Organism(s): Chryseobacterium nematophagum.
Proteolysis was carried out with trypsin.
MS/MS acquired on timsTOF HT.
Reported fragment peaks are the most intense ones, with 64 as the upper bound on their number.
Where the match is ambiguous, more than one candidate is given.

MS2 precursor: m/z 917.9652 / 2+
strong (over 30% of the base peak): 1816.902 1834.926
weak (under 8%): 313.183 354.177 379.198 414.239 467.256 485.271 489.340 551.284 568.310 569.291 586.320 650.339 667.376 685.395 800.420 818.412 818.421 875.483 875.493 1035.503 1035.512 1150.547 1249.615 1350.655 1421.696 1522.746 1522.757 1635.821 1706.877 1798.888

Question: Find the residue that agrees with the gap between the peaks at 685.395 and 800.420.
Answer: The peaks are 115.025 apart, matching aspartate (D) with residue mass 115.027.

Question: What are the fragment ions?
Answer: 489.340: y4, 875.483: y8, 1035.512: y9 +C[Carbamidomethyl], 1150.547: y10 +D, 1249.615: y11 +V, 1350.655: y12 +T, 1421.696: y13 +A, 1522.746: y14 +T, 1635.821: y15 +I, 818.412: y15^2, 1706.877: y16 +A, 313.183: b3 +QAI, 414.239: b4 +T, 485.271: b5 +A, 586.320: b6 +T, 685.395: b7 +V, 800.420: b8 +D, 467.256: b5-H2O, 568.310: b6-H2O, 569.291: b6-NH3, 667.376: b7-H2O, 1834.926: precursor

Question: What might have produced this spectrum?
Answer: QAITATVDC[Carbamidomethyl]PSSDITKK (prob. 99%)

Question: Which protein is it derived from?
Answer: T9SS C-terminal target domain-containing protein (D1632_13480, A0A3M7L7M7), residues 823 to 839 (other genes whose proteins hold it: 1).

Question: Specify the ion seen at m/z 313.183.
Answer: The ion observed at m/z 313.183 is b3. It represents the first 3 residues (QAI), charge 1+.